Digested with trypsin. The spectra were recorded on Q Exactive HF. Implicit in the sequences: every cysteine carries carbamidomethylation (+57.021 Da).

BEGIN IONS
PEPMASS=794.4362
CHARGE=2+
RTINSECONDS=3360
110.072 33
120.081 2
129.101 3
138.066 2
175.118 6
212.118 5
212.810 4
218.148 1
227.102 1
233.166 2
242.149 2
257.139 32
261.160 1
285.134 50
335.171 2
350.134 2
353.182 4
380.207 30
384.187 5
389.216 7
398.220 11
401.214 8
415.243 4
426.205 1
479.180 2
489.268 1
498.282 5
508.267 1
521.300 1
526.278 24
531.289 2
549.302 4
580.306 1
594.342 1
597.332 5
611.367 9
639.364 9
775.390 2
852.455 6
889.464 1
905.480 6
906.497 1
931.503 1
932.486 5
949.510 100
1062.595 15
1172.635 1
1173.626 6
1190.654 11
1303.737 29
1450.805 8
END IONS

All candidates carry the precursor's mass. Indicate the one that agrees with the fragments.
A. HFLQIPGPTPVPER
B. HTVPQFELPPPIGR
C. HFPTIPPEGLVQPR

(A)
How many b and y ions does each candidate match? 13 for A, 2 for B and 4 for C.

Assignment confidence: 0.99
Explained peaks: 949.510 -> y9 | 285.134 -> b2 | 110.072 -> imm(H) | 257.139 -> a2 | 380.207 -> b3-H2O | 1303.737 -> y12 | 526.278 -> b4 | 1062.595 -> y10 | 398.220 -> b3 | 1190.654 -> y11 | 611.367 -> a5 | 639.364 -> b5 | 1450.805 -> y13 | 401.214 -> y3 | 389.216 -> y7-H2O++ | 175.118 -> y1 | 852.455 -> y8 | 1173.626 -> y11-NH3 | 932.486 -> y9-NH3 | 384.187 -> y3-NH3 | 498.282 -> a4 | 597.332 -> y5 | 353.182 -> int(PGPT) | 549.302 -> int(PGPTPV) | 120.081 -> imm(F) | 242.149 -> int(LQ) | 233.166 -> int(FL-CO) | 261.160 -> int(FL) | 1172.635 -> y11-H2O | 931.503 -> y9-H2O | 508.267 -> b4-H2O | 580.306 -> y5-NH3 | 227.102 -> int(PE)